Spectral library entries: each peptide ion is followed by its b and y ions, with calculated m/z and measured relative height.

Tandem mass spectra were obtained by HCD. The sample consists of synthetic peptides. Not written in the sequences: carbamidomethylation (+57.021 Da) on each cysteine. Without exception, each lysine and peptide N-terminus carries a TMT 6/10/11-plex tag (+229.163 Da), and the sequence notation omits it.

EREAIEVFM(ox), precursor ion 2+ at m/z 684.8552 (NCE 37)
[166.053, 0.260] <y1>
[313.122, 0.180] <y2>
[358.200, 0.060] <b4(2+)>
[359.213, 0.030] <b1>
[414.742, 0.080] <b5(2+)>
[479.264, 1.000] <b6(2+)>
[515.314, 0.190] <b2>
[528.798, 0.330] <b7(2+)>
[602.332, 0.140] <b8(2+)>
[644.357, 0.040] <b3>
[715.394, 0.050] <b4>
[828.478, 0.090] <b5>
[957.520, 0.710] <b6>
[1056.589, 0.210] <b7>
[1203.657, 0.030] <b8>

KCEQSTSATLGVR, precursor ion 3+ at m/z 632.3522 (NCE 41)
[175.119, 1.000] <y1>
[274.187, 0.050] <y2>
[294.218, 0.130] <b1(2+)>
[331.209, 0.160] <y3>
[374.233, 0.140] <b2(2+)>
[438.754, 0.510] <b3(2+)>
[444.293, 0.140] <y4>
[502.784, 0.380] <b4(2+)>
[545.341, 0.160] <y5>
[546.300, 0.300] <b5(2+)>
[587.428, 0.070] <b1>
[596.823, 0.340] <b6(2+)>
[616.378, 0.170] <y6>
[640.339, 0.680] <b7(2+)>
[675.858, 0.540] <b8(2+)>
[703.410, 0.310] <y7>
[726.382, 0.500] <b9(2+)>
[747.459, 0.020] <b2>
[782.924, 0.060] <b10(2+)>
[804.457, 0.240] <y8>
[811.435, 0.150] <b11(2+)>
[860.969, 0.200] <b12(2+)>
[876.501, 0.060] <b3>
[891.489, 0.360] <y9>
[1004.560, 0.040] <b4>
[1019.548, 0.220] <y10>
[1091.592, 0.020] <b5>
[1148.591, 0.110] <y11>
[1279.672, 0.020] <b7>
[1308.621, 0.220] <y12>
[1350.709, 0.010] <b8>
[1451.756, 0.010] <b9>

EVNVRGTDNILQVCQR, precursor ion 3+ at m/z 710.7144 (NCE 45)
[175.119, 0.740] <y1>
[232.108, 0.020] <y3(2+)>
[303.178, 0.140] <y2>
[359.213, 0.510] <b1>
[414.250, 0.080] <b5(2+)>
[458.281, 0.400] <b2>
[463.208, 0.190] <y3>
[550.799, 0.880] <b8(2+)>
[562.277, 0.230] <y4>
[572.324, 0.950] <b3>
[607.820, 1.000] <b9(2+)>
[664.362, 0.370] <b10(2+)>
[671.393, 0.350] <b4>
[690.335, 0.300] <y5>
[720.904, 0.170] <b11(2+)>
[779.910, 0.020] <y13(2+)>
[784.933, 0.120] <b12(2+)>
[803.419, 0.420] <y6>
[886.465, 0.070] <y15(2+)>
[916.503, 0.120] <y7>
[1030.546, 0.420] <y8>
[1100.590, 0.110] <b8>
[1145.573, 0.100] <y9>
[1214.633, 0.100] <b9>
[1246.621, 0.060] <y10>
[1303.642, 0.200] <y11>
[1327.717, 0.030] <b10>

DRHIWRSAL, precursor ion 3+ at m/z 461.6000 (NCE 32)
[132.102, 0.529] <y1>
[203.139, 0.118] <y2>
[251.153, 1.000] <b2(2+)>
[319.682, 0.177] <b3(2+)>
[345.197, 0.706] <b1>
[373.221, 0.059] <y6(2+)>
[376.224, 0.118] <b4(2+)>
[441.751, 0.529] <y7(2+)>
[446.272, 0.235] <y4>
[469.264, 0.118] <b5(2+)>
[501.298, 0.353] <b2>
[519.801, 0.706] <y8(2+)>
[632.352, 1.000] <y5>
[745.436, 0.471] <y6>
[882.494, 0.353] <y7>